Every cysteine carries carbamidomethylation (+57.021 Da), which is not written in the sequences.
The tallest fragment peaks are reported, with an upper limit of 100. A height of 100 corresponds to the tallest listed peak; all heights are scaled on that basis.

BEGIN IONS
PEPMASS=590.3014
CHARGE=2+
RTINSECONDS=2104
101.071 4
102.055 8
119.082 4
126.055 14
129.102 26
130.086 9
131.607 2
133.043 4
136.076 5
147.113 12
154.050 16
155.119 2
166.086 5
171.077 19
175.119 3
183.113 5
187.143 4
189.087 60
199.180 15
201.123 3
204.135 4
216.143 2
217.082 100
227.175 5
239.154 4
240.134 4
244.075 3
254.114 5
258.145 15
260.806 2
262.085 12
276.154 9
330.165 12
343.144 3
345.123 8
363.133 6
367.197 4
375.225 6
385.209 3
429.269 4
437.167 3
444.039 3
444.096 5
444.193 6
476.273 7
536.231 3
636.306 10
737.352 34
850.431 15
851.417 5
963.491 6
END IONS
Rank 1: SEILTCTVEK
Est. probability: 99%
Modifications: only the fixed ones | Mass error: +2.5 ppm | Matched intensity: 72% | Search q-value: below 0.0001 | Precursor neutral mass: 1178.588 Da | Order not shown by the fragments: S1-E2
What each peak is:
mz,ion
102.055,imm(E)
129.102,y1-H2O+
130.086,y1-NH3+
133.043,imm(C(cam))
147.113,y1+
183.113,int. TV-H2O
189.087,a2+
199.180,int. IL-CO
201.123,int. TV
217.082,b2+
227.175,int. IL
244.075,int. TC-H2O
258.145,y2-H2O+
262.085,int. TC
276.154,y2+
330.165,b3+
345.123,int. TCT-H2O
363.133,int. TCT
375.225,y3+
476.273,y4+
636.306,y5+
737.352,y6+
850.431,y7+

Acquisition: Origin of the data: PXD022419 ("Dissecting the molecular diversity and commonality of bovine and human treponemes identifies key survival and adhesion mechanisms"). Experimental condition: material: cell pellet. The digestion used trypsin. Instrument: Q Exactive.